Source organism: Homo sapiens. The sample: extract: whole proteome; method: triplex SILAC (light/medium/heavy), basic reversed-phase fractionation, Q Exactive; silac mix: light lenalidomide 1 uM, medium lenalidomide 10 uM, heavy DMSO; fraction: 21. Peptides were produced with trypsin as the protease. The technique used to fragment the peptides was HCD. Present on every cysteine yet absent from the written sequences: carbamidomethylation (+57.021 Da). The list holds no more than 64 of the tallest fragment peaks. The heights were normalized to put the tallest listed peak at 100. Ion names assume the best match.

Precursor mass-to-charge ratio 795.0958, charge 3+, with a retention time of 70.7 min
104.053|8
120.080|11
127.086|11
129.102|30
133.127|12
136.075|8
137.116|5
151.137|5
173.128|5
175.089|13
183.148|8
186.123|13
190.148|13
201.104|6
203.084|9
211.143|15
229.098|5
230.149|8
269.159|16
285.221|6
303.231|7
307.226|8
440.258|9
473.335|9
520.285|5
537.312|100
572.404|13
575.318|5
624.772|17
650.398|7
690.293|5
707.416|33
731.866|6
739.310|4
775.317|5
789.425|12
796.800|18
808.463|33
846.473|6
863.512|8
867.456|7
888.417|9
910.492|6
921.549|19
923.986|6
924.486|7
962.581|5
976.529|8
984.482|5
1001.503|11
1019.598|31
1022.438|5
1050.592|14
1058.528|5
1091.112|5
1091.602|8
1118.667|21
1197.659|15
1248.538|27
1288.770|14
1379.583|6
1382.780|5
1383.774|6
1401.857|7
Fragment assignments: Imm-M 104.05, Imm-F 120.08, a2 175.09, internal IP-28 183.15, internal GK 186.12, b2 203.08, internal IP 211.14, internal TK 230.15, y5(2+) 269.16, y4 440.26, y5-17 520.29, y5 537.31, y6 650.40, y7 707.42, b13(2+) 731.87, precursor-17(3+) 789.43, y8 808.46, b16(2+) 867.46, b8 888.42, y17-17(2+) 910.49, y9 921.55, b17(2+) 923.99, b17(2+)+i 924.49, y18(2+) 976.53, b9-17 984.48, b9 1001.50, y10 1050.59, b10 1058.53, y20(2+) 1091.11, y11 1197.66, y13 1382.78, y13+i 1383.77
Peptide call: AMTKDNNLLGKFELTGIPPAPR
Match probability: 99%
Calculated mass: 2382.2730 Da